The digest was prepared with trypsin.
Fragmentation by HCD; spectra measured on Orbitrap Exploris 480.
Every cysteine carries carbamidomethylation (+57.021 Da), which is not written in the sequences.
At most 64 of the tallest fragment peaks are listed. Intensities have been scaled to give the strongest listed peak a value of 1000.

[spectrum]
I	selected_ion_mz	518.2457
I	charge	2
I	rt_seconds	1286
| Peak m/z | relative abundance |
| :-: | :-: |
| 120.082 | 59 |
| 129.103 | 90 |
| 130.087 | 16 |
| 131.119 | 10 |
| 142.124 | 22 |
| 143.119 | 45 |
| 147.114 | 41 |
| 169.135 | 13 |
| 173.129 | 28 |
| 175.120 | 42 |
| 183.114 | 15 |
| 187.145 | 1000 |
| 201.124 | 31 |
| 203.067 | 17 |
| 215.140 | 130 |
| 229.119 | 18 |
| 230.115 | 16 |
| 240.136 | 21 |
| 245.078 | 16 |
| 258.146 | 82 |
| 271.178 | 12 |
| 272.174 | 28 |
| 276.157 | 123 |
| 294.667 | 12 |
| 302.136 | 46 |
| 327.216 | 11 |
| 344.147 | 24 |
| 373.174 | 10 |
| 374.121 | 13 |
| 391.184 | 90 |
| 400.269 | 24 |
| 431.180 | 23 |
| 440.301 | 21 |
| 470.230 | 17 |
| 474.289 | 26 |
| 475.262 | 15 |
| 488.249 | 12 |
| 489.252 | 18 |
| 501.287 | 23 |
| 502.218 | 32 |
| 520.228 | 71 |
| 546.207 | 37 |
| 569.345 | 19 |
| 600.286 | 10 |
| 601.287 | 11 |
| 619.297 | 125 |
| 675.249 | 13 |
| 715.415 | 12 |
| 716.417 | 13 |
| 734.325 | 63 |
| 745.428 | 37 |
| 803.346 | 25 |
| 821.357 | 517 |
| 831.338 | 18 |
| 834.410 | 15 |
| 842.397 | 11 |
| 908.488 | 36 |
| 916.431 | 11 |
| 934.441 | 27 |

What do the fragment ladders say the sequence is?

The precursor, m/z 518.2457 with charge state 2+, has neutral mass 1034.477 Da.

Start at 19.018 (water plus a proton) and follow the y series from the C-terminus:
y1 147.114: +128.096 = K
y2 276.157: +129.043 = maybe E
y3 391.184: +115.027 = D
y4 520.228: +129.044 = E
y5 619.297: +99.069 = V
y6 734.325: +115.028 = D
y7 821.357: +87.032 = S
y8 934.441: +113.084 = L/I
MH+ minus the last y ion: 101.04 = T

From these steps alone: TLSDVED<gap 129.043>K. Mass does not tell L from I, so L stands for either.

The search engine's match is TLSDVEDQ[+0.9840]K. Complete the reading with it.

129.043 Da is Q[+0.9840], whose residues add up to 129.043.
Calculated mass 1034.477 Da; observed 1034.477 Da.

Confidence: 99%
Fragment matches: 129.103 y1-H2O, 130.087 y1-NH3, 147.114 y1, 173.129 int. LS-CO, 183.114 int. LS-H2O, 187.145 a2, 201.124 int. LS, 203.067 int. SD, 215.140 b2, 229.119 int. VE, 245.078 int. ED, 258.146 y2-H2O, 276.157 y2, 302.136 int. SDV, 344.147 int. DVE, 373.174 y3-H2O, 374.121 int. EDQ[+0.9840], 391.184 y3, 431.180 int. SDVE, 502.218 y4-H2O, 520.228 y4, 601.287 y5-H2O, 619.297 y5, 734.325 y6, 803.346 y7-H2O, 821.357 y7, 916.431 y8-H2O, 934.441 y8